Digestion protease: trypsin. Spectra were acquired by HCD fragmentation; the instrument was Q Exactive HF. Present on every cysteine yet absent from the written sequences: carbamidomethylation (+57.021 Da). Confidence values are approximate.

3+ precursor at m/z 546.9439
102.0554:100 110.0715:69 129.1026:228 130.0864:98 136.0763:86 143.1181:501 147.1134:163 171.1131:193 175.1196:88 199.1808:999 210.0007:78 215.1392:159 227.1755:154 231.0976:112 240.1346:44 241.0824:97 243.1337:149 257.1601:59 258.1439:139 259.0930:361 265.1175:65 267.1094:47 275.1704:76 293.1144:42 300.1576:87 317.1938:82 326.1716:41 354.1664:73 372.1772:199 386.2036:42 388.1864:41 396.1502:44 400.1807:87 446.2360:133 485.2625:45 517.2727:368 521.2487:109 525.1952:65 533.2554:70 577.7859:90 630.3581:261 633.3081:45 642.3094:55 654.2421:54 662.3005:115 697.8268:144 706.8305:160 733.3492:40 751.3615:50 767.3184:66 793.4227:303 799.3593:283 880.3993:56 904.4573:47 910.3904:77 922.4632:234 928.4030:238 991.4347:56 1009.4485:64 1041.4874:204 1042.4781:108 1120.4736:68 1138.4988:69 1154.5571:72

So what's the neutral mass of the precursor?
1637.810 Da, i.e. (m/z − 1.00728) × 3.

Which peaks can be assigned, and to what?
y1 147.1134 | y2 275.1704 | y4 533.2554 | y5 662.3005 | y6 799.3593 | y6 2+ 400.1807 | y7 928.4030 | y8 1041.4874 | y8 2+ 521.2487 | y9 1154.5571 | y9 2+ 577.7859 | y10 2+ 642.3094 | y11 2+ 706.8305 | b2 227.1755 | b4 485.2625 | y1-H2O 129.1026 | y1-NH3 130.0864 | y2-H2O 257.1601 | y2-NH3 258.1439 | y3-H2O 386.2036 | y7-H2O 910.3904 | y10-H2O 2+ 633.3081 | y11-H2O 2+ 697.8268 | a2 199.1808 | int. IE-CO 215.1392 | int. EE-CO 231.0976 | int. EE-H2O 241.0824 | int. IE 243.1337 | int. EE 259.0930 | int. EH 267.1094 | int. IEE-H2O 354.1664 | int. IEE 372.1772 | int. EHE 396.1502 | int. EHEE 525.1952 | imm(E) 102.0554 | imm(H) 110.0715

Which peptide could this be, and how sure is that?
LIEEILEHEEEQK
How sure: 99%
Next best: none in contention
Likely interfering peptide: GIEYLAEAAR [z=2] - b2 171.1131 | y1 175.1196 | b3 300.1576 | y3 317.1938 | y4 446.2360 | y5 517.2727 | y6 630.3581 | y7 793.4227 | y8 922.4632